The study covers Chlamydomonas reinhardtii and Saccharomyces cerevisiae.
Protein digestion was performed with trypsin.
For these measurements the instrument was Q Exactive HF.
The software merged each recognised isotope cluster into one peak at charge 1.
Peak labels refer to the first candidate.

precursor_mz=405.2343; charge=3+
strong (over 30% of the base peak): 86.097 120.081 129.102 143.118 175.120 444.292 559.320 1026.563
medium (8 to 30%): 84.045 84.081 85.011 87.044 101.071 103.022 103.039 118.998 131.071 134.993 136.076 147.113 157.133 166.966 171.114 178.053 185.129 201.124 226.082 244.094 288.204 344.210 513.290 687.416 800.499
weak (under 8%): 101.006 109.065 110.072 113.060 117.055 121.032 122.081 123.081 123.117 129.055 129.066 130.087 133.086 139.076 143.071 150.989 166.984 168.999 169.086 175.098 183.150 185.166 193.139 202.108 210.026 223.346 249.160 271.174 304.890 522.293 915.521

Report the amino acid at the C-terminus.
Arginine (R).

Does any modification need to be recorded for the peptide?
No, none to report.

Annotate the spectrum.
84.045 -> immonium Q-NH3, 84.081 -> immonium K-NH3, 86.097 -> immonium L/I, 101.071 -> immonium Q, 143.118 -> a2, 171.114 -> b2, 175.120 -> y1, 244.094 -> int(QD), 271.174 -> a3, 288.204 -> y2, 344.210 -> y6²⁺, 444.292 -> y4, 513.290 -> y9-H2O²⁺, 522.293 -> y9²⁺, 559.320 -> y5, 687.416 -> y6, 800.499 -> y7, 915.521 -> y8, 1026.563 -> y9-NH3

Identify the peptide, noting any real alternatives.
GLQDLKDGVLR
Est. probability: 99%

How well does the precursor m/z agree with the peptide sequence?
The expected m/z is 405.2348, making the error -1.3 ppm.

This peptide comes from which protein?
CCA tRNA nucleotidyltransferase, mitochondrial (CCA1, P21269, Saccharomyces cerevisiae), residues 195 to 205.

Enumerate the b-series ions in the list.
b2.

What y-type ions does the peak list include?
y1, y2, y4, y5, y6, y7, y8 and y9.